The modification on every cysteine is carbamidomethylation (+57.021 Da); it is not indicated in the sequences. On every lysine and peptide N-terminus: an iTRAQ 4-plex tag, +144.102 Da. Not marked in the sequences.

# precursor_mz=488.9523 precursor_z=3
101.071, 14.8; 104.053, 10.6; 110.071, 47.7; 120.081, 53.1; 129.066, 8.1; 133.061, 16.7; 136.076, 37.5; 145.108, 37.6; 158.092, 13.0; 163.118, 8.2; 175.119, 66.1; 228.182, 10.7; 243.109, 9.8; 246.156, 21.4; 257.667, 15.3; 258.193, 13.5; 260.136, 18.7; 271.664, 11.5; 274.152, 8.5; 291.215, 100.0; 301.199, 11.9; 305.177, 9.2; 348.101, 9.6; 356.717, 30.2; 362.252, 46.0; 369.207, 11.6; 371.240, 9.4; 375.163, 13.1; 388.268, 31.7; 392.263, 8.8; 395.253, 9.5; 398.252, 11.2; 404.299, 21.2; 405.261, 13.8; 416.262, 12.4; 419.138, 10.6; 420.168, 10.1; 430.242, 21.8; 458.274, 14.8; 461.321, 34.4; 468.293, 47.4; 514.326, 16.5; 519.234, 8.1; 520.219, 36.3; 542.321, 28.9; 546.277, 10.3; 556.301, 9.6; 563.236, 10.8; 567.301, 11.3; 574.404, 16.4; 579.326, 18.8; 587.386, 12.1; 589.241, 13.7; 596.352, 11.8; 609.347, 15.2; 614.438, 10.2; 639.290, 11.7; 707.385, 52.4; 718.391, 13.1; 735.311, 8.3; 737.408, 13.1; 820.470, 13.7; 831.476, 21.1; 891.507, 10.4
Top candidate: IHVDQFLPPVR
ID confidence: 0.99
Lower-ranked matches: -
PTMs: only the fixed ones | Elemental formula: C66[13C]3H109N18[15N]O16 | Theoretical neutral mass: 1463.8371 Da | Bonds covered: 7 of 10 | From protein: Dynein regulatory complex subunit 5 (Tcte1, A6H639) | Location: 189-199 | Species: Mus musculus | Stretches of unproven order: V3-D4, F6-L7, P9-V10
What each peak is:
immonium Q 101.071
immonium H 110.071
immonium F 120.081
cleaved tag 145.108
y1-NH3 158.092
y1 175.119
b1 258.193
b4 2+ 305.177
b5 2+ 369.207
y3 371.240
b2 395.253
y4 468.293
b4 609.347
b5 737.408

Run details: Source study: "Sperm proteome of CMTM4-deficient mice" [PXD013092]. The sample was taken from Mus musculus. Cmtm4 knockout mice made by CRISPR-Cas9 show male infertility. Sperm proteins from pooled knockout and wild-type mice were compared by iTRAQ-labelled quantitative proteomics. Experimental condition: material: sperm; itraq mix: Cmtm4 knockout and wild type. Digest: trypsin. Instrument = Q Exactive.